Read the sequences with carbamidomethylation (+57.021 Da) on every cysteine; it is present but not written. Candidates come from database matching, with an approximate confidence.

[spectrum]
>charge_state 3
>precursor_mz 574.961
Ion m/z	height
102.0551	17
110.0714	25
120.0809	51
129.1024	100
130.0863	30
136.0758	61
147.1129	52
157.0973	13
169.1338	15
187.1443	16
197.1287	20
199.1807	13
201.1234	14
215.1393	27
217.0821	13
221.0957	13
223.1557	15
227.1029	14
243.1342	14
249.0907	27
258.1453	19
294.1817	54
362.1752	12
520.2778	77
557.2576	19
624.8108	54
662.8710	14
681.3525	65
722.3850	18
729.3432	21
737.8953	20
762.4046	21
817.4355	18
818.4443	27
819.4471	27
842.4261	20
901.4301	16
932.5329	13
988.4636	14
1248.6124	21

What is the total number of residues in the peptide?
Length: 15 residues.

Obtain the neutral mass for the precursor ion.
It comes to 1721.861 Da, via (m/z − 1.00728) × 3.

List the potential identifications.
M[Oxidation]TILGEDGKEIPEFK
ID confidence: confident

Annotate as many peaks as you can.
- 102.0551: Imm-E
- 120.0809: Imm-F
- 129.1024: y1-H2O
- 130.0863: y1-NH3
- 147.1129: y1
- 187.1443: int. TI-CO
- 197.1287: int. TI-H2O
- 215.1393: int. TI
- 221.0957: a2
- 227.1029: int. PE
- 243.1342: int. EI
- 249.0907: b2
- 258.1453: int. KE
- 294.1817: y2
- 362.1752: b3
- 520.2778: y4
- 624.8108: y11++
- 681.3525: y12++
- 737.8953: y13++
- 762.4046: y6
- 1248.6124: y11

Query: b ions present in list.
b2 and b3.